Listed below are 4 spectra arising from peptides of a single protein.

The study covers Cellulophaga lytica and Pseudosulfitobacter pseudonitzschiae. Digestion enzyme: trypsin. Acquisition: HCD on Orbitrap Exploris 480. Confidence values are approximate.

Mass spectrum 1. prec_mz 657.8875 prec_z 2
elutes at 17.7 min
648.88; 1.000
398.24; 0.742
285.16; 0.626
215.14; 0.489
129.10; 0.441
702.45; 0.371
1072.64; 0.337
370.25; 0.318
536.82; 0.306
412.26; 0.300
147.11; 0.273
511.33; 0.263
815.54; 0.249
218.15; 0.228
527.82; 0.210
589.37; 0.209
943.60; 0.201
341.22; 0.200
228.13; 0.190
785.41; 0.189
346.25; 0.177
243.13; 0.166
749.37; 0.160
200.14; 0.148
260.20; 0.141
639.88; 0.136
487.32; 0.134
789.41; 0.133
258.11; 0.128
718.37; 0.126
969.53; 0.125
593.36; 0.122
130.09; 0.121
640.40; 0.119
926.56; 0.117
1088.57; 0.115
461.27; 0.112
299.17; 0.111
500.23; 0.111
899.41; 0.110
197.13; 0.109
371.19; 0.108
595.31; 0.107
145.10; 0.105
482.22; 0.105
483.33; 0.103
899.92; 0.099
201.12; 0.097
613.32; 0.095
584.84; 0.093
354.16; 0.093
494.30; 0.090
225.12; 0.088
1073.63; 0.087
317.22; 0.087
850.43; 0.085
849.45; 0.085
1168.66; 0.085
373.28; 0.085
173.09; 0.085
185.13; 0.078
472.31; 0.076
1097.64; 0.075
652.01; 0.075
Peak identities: 648.88 -> precursor-18^2 | 215.14 -> a2 | 129.10 -> y1-18 | 702.45 -> y6 | 1072.64 -> y9 | 536.82 -> y9^2 | 147.11 -> y1 | 815.54 -> y7 | 218.15 -> y2 | 527.82 -> y9-18^2 | 589.37 -> y5 | 943.60 -> y8 | 346.25 -> y3 | 243.13 -> b2 | 200.14 -> y2-18 | 258.11 -> internal EQ | 969.53 -> b8 | 593.36 -> y10^2 | 130.09 -> y1-17 | 926.56 -> y8-17 | 461.27 -> y4 | 371.19 -> internal IEQ | 595.31 -> b5-18 | 482.22 -> b4-18 | 483.33 -> internal QLLK | 201.12 -> y2-17 | 613.32 -> b5 | 584.84 -> b10^2 | 354.16 -> b3-18 | 225.12 -> b2-18 | 1168.66 -> b10
First choice: EIEQLLKDKAK, 99%

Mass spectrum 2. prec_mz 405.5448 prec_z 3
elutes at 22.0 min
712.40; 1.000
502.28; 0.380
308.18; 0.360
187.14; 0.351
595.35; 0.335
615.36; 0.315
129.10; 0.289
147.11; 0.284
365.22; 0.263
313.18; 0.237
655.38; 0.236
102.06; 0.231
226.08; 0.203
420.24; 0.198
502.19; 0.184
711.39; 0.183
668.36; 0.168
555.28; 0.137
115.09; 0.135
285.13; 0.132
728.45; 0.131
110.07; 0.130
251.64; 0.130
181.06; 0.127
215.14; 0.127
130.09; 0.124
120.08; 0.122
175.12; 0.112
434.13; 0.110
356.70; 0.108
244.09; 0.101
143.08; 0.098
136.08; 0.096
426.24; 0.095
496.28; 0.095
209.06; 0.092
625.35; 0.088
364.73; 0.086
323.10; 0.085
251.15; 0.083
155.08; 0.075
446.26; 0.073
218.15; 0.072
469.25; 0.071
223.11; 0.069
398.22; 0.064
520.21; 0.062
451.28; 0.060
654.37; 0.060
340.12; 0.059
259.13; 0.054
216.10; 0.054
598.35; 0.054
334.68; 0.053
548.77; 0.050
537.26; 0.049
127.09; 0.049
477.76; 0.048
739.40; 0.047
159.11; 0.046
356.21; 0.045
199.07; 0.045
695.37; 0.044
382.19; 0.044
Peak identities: 502.28 -> y4 | 308.18 -> y5^2 | 615.36 -> y5 | 129.10 -> y1-18 | 147.11 -> y1 | 365.22 -> y3 | 102.06 -> a1 | 226.08 -> b2-18 | 420.24 -> y7-18^2 | 728.45 -> y6 | 110.07 -> immonium H | 251.64 -> y4^2 | 130.09 -> y1-17 | 120.08 -> immonium F | 244.09 -> b2 | 364.73 -> y6^2 | 218.15 -> y2 | 398.22 -> internal IHF | 340.12 -> b3-18 | 216.10 -> a2 | 477.76 -> y8-17^2 | 356.21 -> y6-17^2
First choice: ENNEIIHFAK, 99%

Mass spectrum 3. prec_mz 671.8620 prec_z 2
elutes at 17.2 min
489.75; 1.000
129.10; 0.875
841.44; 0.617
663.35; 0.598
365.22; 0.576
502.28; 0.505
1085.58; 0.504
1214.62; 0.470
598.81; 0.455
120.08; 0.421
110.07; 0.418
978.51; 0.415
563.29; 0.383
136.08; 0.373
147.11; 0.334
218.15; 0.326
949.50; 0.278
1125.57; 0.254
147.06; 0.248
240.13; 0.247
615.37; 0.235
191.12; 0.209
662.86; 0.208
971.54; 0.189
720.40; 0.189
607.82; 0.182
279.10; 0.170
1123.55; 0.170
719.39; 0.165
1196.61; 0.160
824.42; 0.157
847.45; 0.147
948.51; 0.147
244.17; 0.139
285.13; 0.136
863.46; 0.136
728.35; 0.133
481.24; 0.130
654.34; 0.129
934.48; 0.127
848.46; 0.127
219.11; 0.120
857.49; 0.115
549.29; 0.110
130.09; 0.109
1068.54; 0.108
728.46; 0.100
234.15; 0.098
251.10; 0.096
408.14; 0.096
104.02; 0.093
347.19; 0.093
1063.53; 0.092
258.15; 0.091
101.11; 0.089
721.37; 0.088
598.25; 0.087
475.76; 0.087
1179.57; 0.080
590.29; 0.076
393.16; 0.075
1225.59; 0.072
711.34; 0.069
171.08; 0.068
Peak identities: 489.75 -> b8^2 | 129.10 -> y1-18 | 841.44 -> b7 | 663.35 -> precursor-17^2 | 365.22 -> y3 | 502.28 -> y4 | 1085.58 -> y9 | 1214.62 -> y10 | 598.81 -> b10^2 | 120.08 -> immonium F | 110.07 -> immonium H | 978.51 -> b8 | 563.29 -> b9^2 | 147.11 -> y1 | 218.15 -> y2 | 1125.57 -> b9 | 240.13 -> b2-18 | 191.12 -> internal FA-28 | 662.86 -> precursor-18^2 | 971.54 -> y8 | 607.82 -> y10^2 | 1196.61 -> b10 | 824.42 -> b7-17 | 285.13 -> internal HF | 728.35 -> b6 | 481.24 -> b8-17^2 | 219.11 -> internal FA | 857.49 -> y7 | 130.09 -> y1-17 | 1068.54 -> y9-17 | 258.15 -> b2 | 101.11 -> a1 | 598.25 -> b5-17 | 1179.57 -> b10-17 | 590.29 -> b10-17^2 | 711.34 -> b6-17
First choice: KENNEIIHFAK, 99%

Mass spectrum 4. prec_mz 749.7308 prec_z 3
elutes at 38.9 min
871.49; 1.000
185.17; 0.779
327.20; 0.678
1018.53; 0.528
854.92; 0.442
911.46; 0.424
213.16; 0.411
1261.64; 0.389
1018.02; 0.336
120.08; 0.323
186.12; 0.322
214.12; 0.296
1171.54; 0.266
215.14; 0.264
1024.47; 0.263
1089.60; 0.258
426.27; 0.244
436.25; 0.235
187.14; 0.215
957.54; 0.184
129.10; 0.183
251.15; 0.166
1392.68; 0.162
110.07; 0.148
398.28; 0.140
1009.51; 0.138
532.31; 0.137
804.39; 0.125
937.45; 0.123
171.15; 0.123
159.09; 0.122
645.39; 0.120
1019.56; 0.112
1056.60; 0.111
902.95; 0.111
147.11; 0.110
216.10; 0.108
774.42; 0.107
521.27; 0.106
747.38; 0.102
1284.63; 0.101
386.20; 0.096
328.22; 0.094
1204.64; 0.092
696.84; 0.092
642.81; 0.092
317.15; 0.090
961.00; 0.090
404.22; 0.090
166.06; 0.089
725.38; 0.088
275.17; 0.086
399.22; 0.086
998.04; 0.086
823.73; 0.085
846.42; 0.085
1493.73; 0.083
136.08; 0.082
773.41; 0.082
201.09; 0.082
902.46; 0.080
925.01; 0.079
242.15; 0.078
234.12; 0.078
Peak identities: 871.49 -> y7 | 185.17 -> a2 | 327.20 -> b3 | 854.92 -> y15^2 | 911.46 -> y16^2 | 213.16 -> b2 | 1261.64 -> y11 | 1018.02 -> y18^2 | 120.08 -> immonium F | 186.12 -> internal VN-28 | 214.12 -> internal VN | 215.14 -> internal LT | 1089.60 -> y9 | 426.27 -> b4 | 436.25 -> y7^2 | 187.14 -> internal LT-28 | 129.10 -> y1-18 | 1392.68 -> y12 | 398.28 -> a4 | 1009.51 -> y18-17^2 | 532.31 -> y4 | 804.39 -> y14^2 | 645.39 -> y5 | 902.95 -> y16-17^2 | 147.11 -> y1 | 216.10 -> internal TN | 774.42 -> y6 | 747.38 -> y13^2 | 386.20 -> y3-18 | 1204.64 -> y10 | 696.84 -> y12^2 | 317.15 -> internal TNT | 961.00 -> y17^2 | 404.22 -> y3 | 725.38 -> internal PELKEQ | 275.17 -> y2 | 846.42 -> y15-17^2 | 1493.73 -> y13 | 902.46 -> y16-18^2
First choice: LVNVLTNTMGDAFPELKEQK, 99%

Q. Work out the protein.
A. Alanine--tRNA ligase (alaS, F0RBR1, Cellulophaga lytica).

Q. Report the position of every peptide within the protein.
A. LVNVLTNTMGDAFPELKEQK (338-357), KENNEIIHFAK (527-537), ENNEIIHFAK (528-537), EIEQLLKDKAK (743-753).

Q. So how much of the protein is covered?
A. 42 out of 871 residues (5%).